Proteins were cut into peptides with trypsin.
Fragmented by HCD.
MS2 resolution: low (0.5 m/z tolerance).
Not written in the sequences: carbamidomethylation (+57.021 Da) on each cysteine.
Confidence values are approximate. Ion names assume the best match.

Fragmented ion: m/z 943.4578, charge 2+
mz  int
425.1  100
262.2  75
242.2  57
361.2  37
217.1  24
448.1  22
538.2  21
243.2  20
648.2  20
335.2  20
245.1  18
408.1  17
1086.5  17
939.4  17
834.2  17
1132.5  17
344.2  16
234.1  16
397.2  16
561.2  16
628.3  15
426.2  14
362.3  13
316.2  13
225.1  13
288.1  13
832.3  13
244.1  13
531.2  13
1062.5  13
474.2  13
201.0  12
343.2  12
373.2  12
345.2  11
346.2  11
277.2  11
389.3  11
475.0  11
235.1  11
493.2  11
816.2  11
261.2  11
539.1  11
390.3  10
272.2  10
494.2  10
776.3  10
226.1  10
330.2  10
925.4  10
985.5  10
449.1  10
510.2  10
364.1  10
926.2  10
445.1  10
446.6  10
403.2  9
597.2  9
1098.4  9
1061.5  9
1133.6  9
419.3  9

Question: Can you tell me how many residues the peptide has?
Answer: Residue count: 15.

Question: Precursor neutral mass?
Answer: It comes to 1884.901 Da, via (m/z − 1.00728) × 2.

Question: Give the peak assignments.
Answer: 217.1: y2-NH3 | 234.1: y2 | 245.1: b2-NH3 | 262.2: b2 | 335.2: y3 | 397.2: a3 | 408.1: b3-NH3 | 425.1: b3 | 426.2: b3 M+1 | 448.1: y4 | 510.2: a4 | 538.2: b4 | 561.2: y5 | 648.2: y6 | 776.3: y7 | 939.4: y8 | 1086.5: y9

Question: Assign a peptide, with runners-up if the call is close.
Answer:
1) M[Oxidation]NYLFDFYQSLLTSK (very high)

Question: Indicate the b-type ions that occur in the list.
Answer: b2, b3 and b4.

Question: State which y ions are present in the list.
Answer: y2, y3, y4, y5, y6, y7, y8 and y9.

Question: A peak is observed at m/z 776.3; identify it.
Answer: m/z 776.3: y7, the last 7 residues (QSLLTSK), charge 1+.

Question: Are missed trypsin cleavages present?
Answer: No.